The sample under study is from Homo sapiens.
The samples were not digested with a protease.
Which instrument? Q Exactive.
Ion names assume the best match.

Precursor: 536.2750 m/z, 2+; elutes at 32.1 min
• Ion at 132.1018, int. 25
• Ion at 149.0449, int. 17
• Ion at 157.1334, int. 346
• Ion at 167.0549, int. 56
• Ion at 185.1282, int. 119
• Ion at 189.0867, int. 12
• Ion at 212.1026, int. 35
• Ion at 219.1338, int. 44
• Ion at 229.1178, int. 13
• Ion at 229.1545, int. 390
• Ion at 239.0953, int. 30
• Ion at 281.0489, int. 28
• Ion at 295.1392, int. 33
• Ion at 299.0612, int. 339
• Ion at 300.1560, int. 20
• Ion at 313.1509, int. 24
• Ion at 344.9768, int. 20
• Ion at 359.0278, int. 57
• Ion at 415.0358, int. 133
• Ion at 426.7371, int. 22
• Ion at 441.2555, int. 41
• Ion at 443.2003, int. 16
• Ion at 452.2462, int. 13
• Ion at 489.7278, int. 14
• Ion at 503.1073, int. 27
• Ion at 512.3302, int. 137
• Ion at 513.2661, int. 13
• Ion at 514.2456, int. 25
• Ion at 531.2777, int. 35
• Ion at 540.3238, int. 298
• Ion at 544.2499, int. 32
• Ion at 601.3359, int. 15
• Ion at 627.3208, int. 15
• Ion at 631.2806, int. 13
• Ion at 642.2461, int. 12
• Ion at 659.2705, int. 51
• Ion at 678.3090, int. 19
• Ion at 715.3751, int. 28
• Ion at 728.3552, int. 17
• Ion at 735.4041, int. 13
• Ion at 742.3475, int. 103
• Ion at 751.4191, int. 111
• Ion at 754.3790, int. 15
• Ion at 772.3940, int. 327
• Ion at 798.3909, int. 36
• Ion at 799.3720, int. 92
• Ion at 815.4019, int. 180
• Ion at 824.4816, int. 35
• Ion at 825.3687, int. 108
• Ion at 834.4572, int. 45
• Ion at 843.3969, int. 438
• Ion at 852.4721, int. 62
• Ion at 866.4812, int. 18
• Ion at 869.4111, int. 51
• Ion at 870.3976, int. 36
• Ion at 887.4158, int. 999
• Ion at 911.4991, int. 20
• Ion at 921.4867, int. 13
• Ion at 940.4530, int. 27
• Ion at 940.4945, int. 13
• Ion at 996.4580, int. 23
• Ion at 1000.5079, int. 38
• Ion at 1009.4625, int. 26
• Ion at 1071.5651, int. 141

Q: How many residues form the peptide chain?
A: A total of 10 residues.

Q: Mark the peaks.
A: y1 = 132.10 | y2 = 229.15 | y5 = 601.34 | y6 = 715.38 | y7 = 772.39 | y8 = 887.42 | y9 = 1000.51 | b2 = 185.13 | b3 = 300.16 | b6 = 627.32 | b7 = 742.35 | b8 = 843.40 | b9 = 940.45 | y7-H2O = 754.38 | y8-H2O = 869.41 | y8-NH3 = 870.40 | a2 = 157.13 | a8 = 815.40 | internal LD = 229.12 | internal DGNR = 443.20

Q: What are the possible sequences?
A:
* ALDGNRDTPL, probability 99%

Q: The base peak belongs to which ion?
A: At m/z 887.4158 the ion is y8, which denotes the last 8 residues (DGNRDTPL), charge 1+.

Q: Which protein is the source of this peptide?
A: Ankyrin repeat and SOCS box protein 8 (ASB8, Q9H765), residues 113 to 122.